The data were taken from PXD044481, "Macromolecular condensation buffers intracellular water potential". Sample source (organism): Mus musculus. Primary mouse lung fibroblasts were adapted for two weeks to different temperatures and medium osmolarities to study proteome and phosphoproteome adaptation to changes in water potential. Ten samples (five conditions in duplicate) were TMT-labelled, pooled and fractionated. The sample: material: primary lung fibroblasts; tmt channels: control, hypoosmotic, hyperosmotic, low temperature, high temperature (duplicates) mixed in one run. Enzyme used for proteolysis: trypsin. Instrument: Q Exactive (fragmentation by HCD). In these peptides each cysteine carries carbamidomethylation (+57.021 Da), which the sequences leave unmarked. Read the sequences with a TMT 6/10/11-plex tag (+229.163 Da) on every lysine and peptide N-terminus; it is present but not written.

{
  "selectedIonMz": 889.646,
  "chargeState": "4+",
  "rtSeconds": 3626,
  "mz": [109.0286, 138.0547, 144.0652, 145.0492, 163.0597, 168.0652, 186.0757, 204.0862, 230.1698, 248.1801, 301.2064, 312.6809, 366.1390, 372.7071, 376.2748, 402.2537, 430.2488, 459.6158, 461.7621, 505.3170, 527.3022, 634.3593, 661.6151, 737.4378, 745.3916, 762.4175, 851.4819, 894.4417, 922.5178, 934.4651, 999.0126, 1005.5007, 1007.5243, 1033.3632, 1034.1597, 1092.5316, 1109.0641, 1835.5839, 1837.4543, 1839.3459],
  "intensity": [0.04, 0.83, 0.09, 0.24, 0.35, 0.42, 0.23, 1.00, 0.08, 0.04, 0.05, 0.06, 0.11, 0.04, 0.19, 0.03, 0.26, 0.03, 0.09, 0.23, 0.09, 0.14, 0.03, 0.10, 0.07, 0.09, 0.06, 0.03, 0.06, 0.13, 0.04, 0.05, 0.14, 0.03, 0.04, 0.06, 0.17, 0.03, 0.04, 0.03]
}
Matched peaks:
376.2748: y1 +K
505.3170: y2 +E
634.3593: y3 +E
762.4175: y4 +Q
934.4651: y6 +GD
1005.5007: y7 +A
1092.5316: y8 +S
301.2064: b1 +A
430.2488: b2 +E
527.3022: b3 +P
737.4378: b5 +PL
851.4819: b6 +N
922.5178: b7 +A
745.3916: y4-NH3
372.7071: y4-H2O++
402.2537: a2
138.0547: oxonium HexNAc fragment
144.0652: oxonium HexNAc fragment
168.0652: oxonium HexNAc-2H2O
186.0757: oxonium HexNAc-H2O
204.0862: oxonium HexNAc
366.1390: oxonium HexHexNAc
1007.5243: Y0++
1109.0641: Y1++
230.1698: whole tag
What it could be:
1) AEPPLN[Glycan:HexNAc2Hex7]ASAGDQEEK selected as M+1 | fairly high, 90%
Intensity explained: 81%; Cleavages seen: 12 of 14; Taxon: Mus musculus